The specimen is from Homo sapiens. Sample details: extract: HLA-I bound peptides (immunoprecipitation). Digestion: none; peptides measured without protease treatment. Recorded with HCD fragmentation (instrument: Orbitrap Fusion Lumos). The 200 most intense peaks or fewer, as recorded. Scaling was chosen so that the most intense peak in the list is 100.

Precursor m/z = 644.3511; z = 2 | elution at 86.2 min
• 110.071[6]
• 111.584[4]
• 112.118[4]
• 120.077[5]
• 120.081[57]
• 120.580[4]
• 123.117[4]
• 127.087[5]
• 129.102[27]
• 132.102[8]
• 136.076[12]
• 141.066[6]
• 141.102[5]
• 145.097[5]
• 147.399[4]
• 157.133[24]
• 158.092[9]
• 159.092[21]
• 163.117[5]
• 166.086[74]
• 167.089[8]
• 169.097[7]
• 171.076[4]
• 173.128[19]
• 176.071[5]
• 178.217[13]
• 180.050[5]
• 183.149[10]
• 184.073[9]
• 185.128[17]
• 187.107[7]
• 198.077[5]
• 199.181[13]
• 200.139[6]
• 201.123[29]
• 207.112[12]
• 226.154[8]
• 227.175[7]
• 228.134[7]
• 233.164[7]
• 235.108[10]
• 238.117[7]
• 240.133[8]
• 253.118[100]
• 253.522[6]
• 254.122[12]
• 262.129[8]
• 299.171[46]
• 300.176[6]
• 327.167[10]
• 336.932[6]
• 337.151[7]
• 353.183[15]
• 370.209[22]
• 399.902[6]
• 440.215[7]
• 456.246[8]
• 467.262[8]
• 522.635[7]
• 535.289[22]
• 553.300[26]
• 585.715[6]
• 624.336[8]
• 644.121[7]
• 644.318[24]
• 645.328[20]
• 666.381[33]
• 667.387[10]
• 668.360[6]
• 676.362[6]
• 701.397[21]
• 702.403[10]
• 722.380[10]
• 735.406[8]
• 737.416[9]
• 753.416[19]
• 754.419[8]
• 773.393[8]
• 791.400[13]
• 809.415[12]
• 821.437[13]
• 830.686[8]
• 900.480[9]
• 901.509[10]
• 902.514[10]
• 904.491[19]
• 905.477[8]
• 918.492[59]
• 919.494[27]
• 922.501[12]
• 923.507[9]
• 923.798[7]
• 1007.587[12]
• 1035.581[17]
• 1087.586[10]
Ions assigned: 166.086 [y1]; 253.118 [y2]; 821.437 [y8]; 918.492 [y9]; 185.128 [b2]; 299.171 [b3]; 370.209 [b4]; 467.262 [b5]; 722.380 [b8]; 809.415 [b9]; 922.501 [b10]; 1035.581 [b11]; 235.108 [y2-H2O]; 900.480 [y9-H2O]; 353.183 [b4-NH3]; 791.400 [b9-H2O]; 904.491 [b10-H2O]; 905.477 [b10-NH3]; 157.133 [a2]; 1007.587 [a11]; 141.102 [int(AP-CO)]; 169.097 [int(AP)]; 173.128 [int(SL-CO)]; 199.181 [int(LI-CO)]; 200.139 [int(LN-CO)]; 201.123 [int(SL)]; 227.175 [int(LI)]; 228.134 [int(LN)]; 440.215 [int(PPGTS)]; 456.246 [int(PGTSL)]; 553.300 [int(PPGTSL)]; 120.081 [Imm-F]; 167.089 [y1 iso1]; 254.122 [y2 iso1]; 300.176 [b3 iso1]; 919.494 [y9 iso1]; 923.507 [b10 iso1]
Likeliest peptide: ALNAPPGTSLISF - 99%
Modified residues: none; Precursor error: +0.5 ppm; Explained intensity: 58%; Protein match: Alanine--glyoxylate aminotransferase (AGXT, P21549); Observed mass: 1286.688 Da; Order not shown by the fragments: A1-L2, P6-T8